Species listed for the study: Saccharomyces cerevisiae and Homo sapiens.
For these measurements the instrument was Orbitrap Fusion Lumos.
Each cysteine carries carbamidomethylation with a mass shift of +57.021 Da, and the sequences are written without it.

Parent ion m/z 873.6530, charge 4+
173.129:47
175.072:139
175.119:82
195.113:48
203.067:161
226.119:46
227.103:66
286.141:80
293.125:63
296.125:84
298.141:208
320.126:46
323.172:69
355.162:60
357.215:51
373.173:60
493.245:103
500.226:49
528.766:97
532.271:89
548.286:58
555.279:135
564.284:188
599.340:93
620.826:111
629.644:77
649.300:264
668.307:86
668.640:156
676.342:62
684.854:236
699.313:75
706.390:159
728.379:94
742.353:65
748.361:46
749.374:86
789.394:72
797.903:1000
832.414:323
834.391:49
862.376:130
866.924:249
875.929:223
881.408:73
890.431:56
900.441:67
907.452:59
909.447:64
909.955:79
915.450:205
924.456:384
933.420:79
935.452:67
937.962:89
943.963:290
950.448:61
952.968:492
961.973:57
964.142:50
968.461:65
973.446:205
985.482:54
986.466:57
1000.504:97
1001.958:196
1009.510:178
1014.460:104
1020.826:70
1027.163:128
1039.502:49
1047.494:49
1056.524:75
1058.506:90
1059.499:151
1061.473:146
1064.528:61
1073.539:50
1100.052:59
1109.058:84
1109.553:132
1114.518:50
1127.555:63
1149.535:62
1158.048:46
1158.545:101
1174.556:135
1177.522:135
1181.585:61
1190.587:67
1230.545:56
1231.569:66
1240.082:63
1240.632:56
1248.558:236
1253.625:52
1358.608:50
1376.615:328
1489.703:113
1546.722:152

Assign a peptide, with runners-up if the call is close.
#1 DSLGDFIEHYAQLGPSS(+79.97)PEQLAAGAEEGGGPRR: confident

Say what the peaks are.
175.119 -> y1, 599.340 -> y6, 728.379 -> y7, 985.482 -> y10, 493.245 -> y10^2+, 1056.524 -> y11, 528.766 -> y11^2+, 1127.555 -> y12, 564.284 -> y12^2+, 620.826 -> y13^2+, 684.854 -> y14^2+, 749.374 -> y15^2+, 797.903 -> y16^2+, 532.271 -> y16^3+, 881.408 -> y17^2+, 973.446 -> y19^2+, 649.300 -> y19^3+, 1001.958 -> y20^2+, 668.307 -> y20^3+, 1058.506 -> y21^2+, 1158.048 -> y23^2+, 1059.499 -> y30^3+, 203.067 -> b2, 373.173 -> b4, 748.361 -> b7, 1014.460 -> b9, 1177.522 -> b10, 1248.558 -> b11, 1376.615 -> b12, 1489.703 -> b13, 1546.722 -> b14, 968.461 -> y10-NH3, 1039.502 -> y11-NH3, 1109.553 -> y12-H2O, 555.279 -> y12-H2O^2+, 676.342 -> y14-NH3^2+, 789.394 -> y16-NH3^2+, 832.414 -> y17-H3PO4^2+, 875.929 -> y18-H3PO4^2+, 924.456 -> y19-H3PO4^2+, 952.968 -> y20-H3PO4^2+, 1009.510 -> y21-H3PO4^2+, 1073.539 -> y22-H3PO4^2+, 1109.058 -> y23-H3PO4^2+, 1149.535 -> y23-NH3^2+, 1190.587 -> y24-H3PO4^2+, 298.141 -> b3-H2O, 355.162 -> b4-H2O, 1230.545 -> b11-H2O, 1358.608 -> b12-H2O, 175.072 -> a2, 986.466 -> a9, 227.103 -> int PE, 286.141 -> int LGD, 320.126 -> int GDF, 500.226 -> int HYAQ, 668.640 -> y20^3+ iso1, 1158.545 -> y23^2+ iso1

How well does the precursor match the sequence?
The error is +1.1 ppm relative to the theoretical m/z of 873.6520.

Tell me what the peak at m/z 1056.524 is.
At m/z 1056.524: y11, corresponding to the last 11 residues (AGAEEGGGPRR), charge 1+.

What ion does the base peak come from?
At m/z 797.903 the ion is y16^2+, which denotes the last 16 residues (PEQLAAGAEEGGGPRR), charge 2+.